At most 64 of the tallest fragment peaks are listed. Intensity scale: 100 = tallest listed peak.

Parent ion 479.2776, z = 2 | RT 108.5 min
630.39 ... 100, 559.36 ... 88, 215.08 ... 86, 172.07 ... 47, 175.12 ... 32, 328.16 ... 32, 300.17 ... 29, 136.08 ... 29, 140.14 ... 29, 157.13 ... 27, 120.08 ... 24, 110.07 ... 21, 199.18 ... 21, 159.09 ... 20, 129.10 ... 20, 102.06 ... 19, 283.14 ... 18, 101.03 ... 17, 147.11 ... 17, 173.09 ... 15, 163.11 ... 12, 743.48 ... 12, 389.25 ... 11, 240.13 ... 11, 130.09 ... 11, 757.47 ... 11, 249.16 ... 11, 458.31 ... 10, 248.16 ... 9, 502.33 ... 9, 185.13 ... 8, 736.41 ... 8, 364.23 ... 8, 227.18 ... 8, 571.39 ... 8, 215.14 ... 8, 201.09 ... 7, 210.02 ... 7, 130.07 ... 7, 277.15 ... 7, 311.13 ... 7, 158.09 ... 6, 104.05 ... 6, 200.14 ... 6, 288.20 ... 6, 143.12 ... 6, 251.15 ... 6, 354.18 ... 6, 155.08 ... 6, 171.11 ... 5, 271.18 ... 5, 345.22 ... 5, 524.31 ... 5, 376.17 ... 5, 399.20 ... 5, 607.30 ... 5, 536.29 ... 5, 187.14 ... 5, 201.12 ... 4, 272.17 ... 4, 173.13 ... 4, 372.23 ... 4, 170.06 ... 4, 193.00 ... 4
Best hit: (carb)-GNLAGLTLR
How sure: near certain, 99%
Other contenders: none
Elemental formula: C40H72N14O13 | Monoisotopic mass: 956.5403 Da | Share of listed intensity explained: 51% | Protein: Calsyntenin-1 (CLSTN1, O94985) | Residues: 537-545 | Observed mass: 956.541 Da | Residues the ladder does not order: none
Peak annotations:
630.39 ... 100 [y6], 559.36 ... 88 [y5], 215.08 ... 86 [b2], 172.07 ... 47 [?], 175.12 ... 32 [y1], 328.16 ... 32 [b3], 300.17 ... 29 [a3], 136.08 ... 29 [?], 140.14 ... 29 [?], 157.13 ... 27 [int LA-CO], 120.08 ... 24 [?], 110.07 ... 21 [?], 199.18 ... 21 [?], 159.09 ... 20 [?], 129.10 ... 20 [?], 102.06 ... 19 [?], 283.14 ... 18 [?], 101.03 ... 17 [b1], 147.11 ... 17 [?], 173.09 ... 15 [?], 163.11 ... 12 [?], 743.48 ... 12 [y7], 389.25 ... 11 [y3], 240.13 ... 11 [?], 130.09 ... 11 [?], 757.47 ... 11 [?], 249.16 ... 11 [?], 458.31 ... 10 [?], 248.16 ... 9 [?], 502.33 ... 9 [y4], 185.13 ... 8 [int LA], 736.41 ... 8 [?], 364.23 ... 8 [?], 227.18 ... 8 [?], 571.39 ... 8 [?], 215.14 ... 8 [int LT], 201.09 ... 7 [?], 210.02 ... 7 [?], 130.07 ... 7 [?], 277.15 ... 7 [?], 311.13 ... 7 [b3-NH3], 158.09 ... 6 [y1-NH3], 104.05 ... 6 [?], 200.14 ... 6 [?], 288.20 ... 6 [y2], 143.12 ... 6 [int GL-CO], 251.15 ... 6 [?], 354.18 ... 6 [?], 155.08 ... 6 [?], 171.11 ... 5 [int GL], 271.18 ... 5 [y2-NH3], 345.22 ... 5 [?], 524.31 ... 5 [?], 376.17 ... 5 [?], 399.20 ... 5 [b4], 607.30 ... 5 [?], 536.29 ... 5 [?], 187.14 ... 5 [int LT-CO], 201.12 ... 4 [?], 272.17 ... 4 [?], 173.13 ... 4 [?], 372.23 ... 4 [y3-NH3], 170.06 ... 4 [?], 193.00 ... 4 [?]

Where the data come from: The sample was prepared from Homo sapiens. Digestion enzyme: trypsin. The spectra were recorded with HCD fragmentation.